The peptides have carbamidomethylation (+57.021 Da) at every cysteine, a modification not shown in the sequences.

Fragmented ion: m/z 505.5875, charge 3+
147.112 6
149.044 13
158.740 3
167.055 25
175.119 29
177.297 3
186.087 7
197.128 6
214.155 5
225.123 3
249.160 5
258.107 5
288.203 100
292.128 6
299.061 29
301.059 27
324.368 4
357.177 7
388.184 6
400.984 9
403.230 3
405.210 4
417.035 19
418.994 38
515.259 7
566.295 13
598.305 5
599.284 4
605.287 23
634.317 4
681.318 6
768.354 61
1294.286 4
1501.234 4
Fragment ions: y1 +R (175.12), y2 +I (288.20), y3 +D (403.23), y4 +Y (566.30), y5 +D (681.32), y6 +S (768.35), b3 +QLY (405.21), b5 +QT (634.32), b2-17 (225.12), b3-17 (388.18), b4-18 (515.26), a2 (214.16), internal YQ (292.13)
Sequence: QLYQTLSDYDIR
Assignment confidence: very strong, 99%
Modifications: none
Chemical formula: C67H103N17O23
Error: -0.4 ppm
Intensity explained: 50%
Bonds covered: 8 of 11
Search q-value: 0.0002
Organism: Caenorhabditis elegans
Order not fixed by the main ion series: Q1-Y3, Q4-T5

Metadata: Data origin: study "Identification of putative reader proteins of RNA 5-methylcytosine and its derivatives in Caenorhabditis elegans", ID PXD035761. Source organism: Caenorhabditis elegans. Recorded for this sample: material: whole worm lysate, RNA bait pulldown; time: gravid adult; medium: NGM plates with E. coli HB101. The enzyme used for digestion was trypsin. MS instrument: Q Exactive. Charge deconvolution was applied to those fragments whose charge was readable.